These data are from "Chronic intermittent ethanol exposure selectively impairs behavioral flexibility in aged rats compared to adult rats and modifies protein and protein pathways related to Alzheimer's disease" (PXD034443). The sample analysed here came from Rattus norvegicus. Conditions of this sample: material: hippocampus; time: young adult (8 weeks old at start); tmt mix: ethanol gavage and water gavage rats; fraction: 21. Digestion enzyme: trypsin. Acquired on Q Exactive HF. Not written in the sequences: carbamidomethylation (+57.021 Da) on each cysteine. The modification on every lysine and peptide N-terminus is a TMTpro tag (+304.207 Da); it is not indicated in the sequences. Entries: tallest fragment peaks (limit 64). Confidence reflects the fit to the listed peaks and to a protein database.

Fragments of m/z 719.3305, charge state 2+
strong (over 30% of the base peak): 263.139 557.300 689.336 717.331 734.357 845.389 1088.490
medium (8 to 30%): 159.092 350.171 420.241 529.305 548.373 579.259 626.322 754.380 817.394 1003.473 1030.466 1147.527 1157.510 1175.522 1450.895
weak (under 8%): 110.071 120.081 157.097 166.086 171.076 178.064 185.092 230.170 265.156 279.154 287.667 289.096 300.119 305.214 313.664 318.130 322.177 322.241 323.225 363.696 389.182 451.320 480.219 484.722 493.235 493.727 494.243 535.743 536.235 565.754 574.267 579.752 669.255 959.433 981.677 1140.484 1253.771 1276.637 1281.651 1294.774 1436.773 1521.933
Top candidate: DHCQWGSPF, probability 99%
Mods: only the fixed ones; Calculated mass: 1436.6468 Da; Precursor mass error: -0.2 ppm; Share of listed intensity explained: 69%; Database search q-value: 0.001; Specificity: one end was not made by the enzyme
Peak assignments:
mz,ion
166.086,y1
263.139,y2
350.171,y3
420.241,b1
557.300,b2
717.331,b3
845.389,b4
1088.490,b6
1175.522,b7
389.182,y4-H2O
535.743,b6-H2O++
536.235,b6-NH3++
1157.510,b7-H2O
579.259,b7-H2O++
579.752,b7-NH3++
529.305,a2
689.336,a3
817.394,a4
1147.527,a7
157.097,int. SP-CO
185.092,int. SP
289.096,int. CQ
110.071,imm H
120.081,imm F
159.092,imm W
305.214,tag ion